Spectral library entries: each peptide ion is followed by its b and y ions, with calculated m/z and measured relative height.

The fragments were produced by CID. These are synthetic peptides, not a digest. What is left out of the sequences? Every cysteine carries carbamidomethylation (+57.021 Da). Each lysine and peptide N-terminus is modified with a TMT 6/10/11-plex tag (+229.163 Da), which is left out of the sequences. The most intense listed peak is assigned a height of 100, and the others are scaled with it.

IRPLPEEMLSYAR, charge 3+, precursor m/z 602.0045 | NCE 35
175.119 12 y(1)
246.156 5 y(2)
248.629 9 y(4)^2
250.181 5 b(2)^2
298.708 6 b(3)^2
343.254 20 b(1)
355.250 18 b(4)^2
370.692 14 y(6)^2
403.776 8 b(5)^2
409.219 14 y(3)
435.213 3 y(7)^2
468.297 65 b(6)^2
496.251 55 y(4)
499.355 14 b(2)
499.734 6 y(8)^2
532.819 100 b(7)^2
548.261 35 y(9)^2
604.803 3 y(10)^2
609.336 29 y(5)
653.329 5 y(11)^2
654.881 50 b(9)^2
698.397 88 b(10)^2
709.492 17 b(4)
731.380 9 y(12)^2
740.376 39 y(6)
779.929 44 b(11)^2
806.545 5 b(5)
815.447 48 b(12)^2
869.419 50 y(7)
935.588 5 b(6)
998.461 15 y(8)
1064.630 8 b(7)
1095.514 26 y(9)
1195.671 6 b(8)
1305.651 11 y(11)
1395.787 2 b(10)

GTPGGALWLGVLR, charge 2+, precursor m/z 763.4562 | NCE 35
287.192 13 b(1)
288.203 3 y(2)
387.271 2 y(3)
388.239 35 b(2)
444.293 7 y(4)
485.292 23 b(3)
542.314 6 b(4)
557.377 7 y(5)
569.840 2 y(11)^2
599.335 8 b(5)
620.364 2 y(12)^2
670.372 19 b(6)
743.456 15 y(6)
783.456 39 b(7)
856.540 9 y(7)
927.577 5 y(8)
969.536 20 b(8)
984.599 6 y(9)
1041.620 7 y(10)
1082.620 14 b(9)
1138.673 100 y(11)
1139.641 60 b(10)
1238.709 10 b(11)
1239.721 13 y(12)
1351.794 14 b(12)

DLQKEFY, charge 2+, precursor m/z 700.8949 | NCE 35
329.150 2 y(2)
345.197 28 b(1)
458.281 15 b(2)
472.302 26 b(4)^2
528.800 1 y(6)^2
536.824 100 b(5)^2
586.340 17 b(3)
610.358 90 b(6)^2
815.450 17 y(4)
943.598 13 b(4)
1056.593 35 y(6)
1072.640 2 b(5)